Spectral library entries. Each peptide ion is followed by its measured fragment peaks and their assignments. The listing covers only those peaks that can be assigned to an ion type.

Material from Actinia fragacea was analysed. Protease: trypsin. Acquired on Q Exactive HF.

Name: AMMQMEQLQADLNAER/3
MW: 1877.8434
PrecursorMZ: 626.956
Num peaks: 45
101.071 45 Imm-Q
102.055 8 Imm-E
104.053 25 Imm-M
175.089 26 a2
175.118 26 y1
200.102 5 internal-QA
201.123 5 internal-DL-CO
203.084 33 b2
228.134 3 internal-LN
229.117 3 internal-DL
240.097 8 internal-EQ-H2O
242.149 12 internal-QL
243.079 3 internal-ME-H2O
258.107 6 internal-EQ
260.105 28 internal-MQ
261.089 5 internal-ME
287.133 4 y2-NH3
304.160 5 y2
315.129 4 internal-QAD
334.124 8 b3
371.135 5 internal-QME-H2O
375.196 17 y3
389.146 19 internal-QME
391.145 10 internal-MMQ
445.158 4 b4-NH3
449.720 10 y8-H2O 2+
462.182 14 b4
472.211 6 y4-NH3
489.240 32 y4
520.189 5 internal-MQME
570.288 6 y10-H2O 2+
593.220 12 b5
602.323 49 y5
717.349 56 y6
722.265 14 b6
770.372 6 y7-H2O
771.358 5 y7-NH3
788.386 100 y7
850.321 14 b7
899.417 26 y8-NH3
916.444 44 y8
963.401 6 b8
1029.527 13 y9
1157.580 5 y10
1417.657 3 y12
ID confidence: secure, 99%

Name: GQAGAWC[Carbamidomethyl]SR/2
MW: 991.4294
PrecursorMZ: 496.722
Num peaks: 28
101.071 5 Imm-Q
112.087 2 Imm-R-NH3
129.066 22 internal-AG
133.043 5 Imm-C(cam)
158.092 7 a2
159.091 8 Imm-W
169.060 39 b2-NH3
175.119 15 y1
186.087 79 b2
200.102 2 internal-QA
239.113 2 b3-H2O
240.097 4 b3-NH3
257.124 13 b3
258.123 2 internal-AW
262.151 8 y2
296.119 2 y4-NH3 2+
297.119 3 b4-NH3
304.633 3 y4 2+
315.145 2 internal-GAW
405.154 7 y3-NH3
422.180 23 y3
459.205 6 y8-H2O 2+
591.231 4 y4-NH3
608.259 44 y4
679.296 16 y5
736.316 65 y6
790.329 2 y7-NH3
807.355 100 y7
ID confidence: secure, 99%